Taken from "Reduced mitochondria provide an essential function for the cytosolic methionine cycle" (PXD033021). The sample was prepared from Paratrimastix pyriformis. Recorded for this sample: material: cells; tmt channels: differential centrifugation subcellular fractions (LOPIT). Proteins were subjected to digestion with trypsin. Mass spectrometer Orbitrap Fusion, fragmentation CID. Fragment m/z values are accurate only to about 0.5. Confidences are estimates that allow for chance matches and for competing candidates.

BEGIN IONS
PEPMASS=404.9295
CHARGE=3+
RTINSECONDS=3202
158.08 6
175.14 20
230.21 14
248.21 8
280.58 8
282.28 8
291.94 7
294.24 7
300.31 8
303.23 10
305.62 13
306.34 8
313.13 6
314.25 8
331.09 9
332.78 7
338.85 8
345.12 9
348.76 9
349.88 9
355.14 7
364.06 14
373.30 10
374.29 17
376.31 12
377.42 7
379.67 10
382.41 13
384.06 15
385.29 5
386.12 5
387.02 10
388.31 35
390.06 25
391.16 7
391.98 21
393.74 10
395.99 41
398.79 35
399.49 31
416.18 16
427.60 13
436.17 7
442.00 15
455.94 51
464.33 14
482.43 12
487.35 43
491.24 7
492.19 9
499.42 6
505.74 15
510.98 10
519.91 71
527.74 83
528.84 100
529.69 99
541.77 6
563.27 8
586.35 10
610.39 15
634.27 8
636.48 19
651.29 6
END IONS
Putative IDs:
1. (+229.16)-RLQVAIQR	0.99
Chemical formula: C50[13C]4H98N17[15N]O13
Monoisotopic mass: 1211.7665 Da
Precursor error: +0.1 ppm
Explained intensity: 26%
Backbone bonds with an ion: 6 of 7
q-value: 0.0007
Protein match: TBCC domain-containing protein 1 (PAPYR_1300, A0ABQ8UVI7)
Location: 737-744
Taxon: Paratrimastix pyriformis
Annotation:
158.08 → y1-17
175.14 → y1
303.23 → y2
314.25 → b3^2
364.06 → b4^2
399.49 → b5^2
416.18 → y3
455.94 → b6^2
487.35 → y4
499.42 → b2
519.91 → b7^2
586.35 → y5
610.39 → b3-17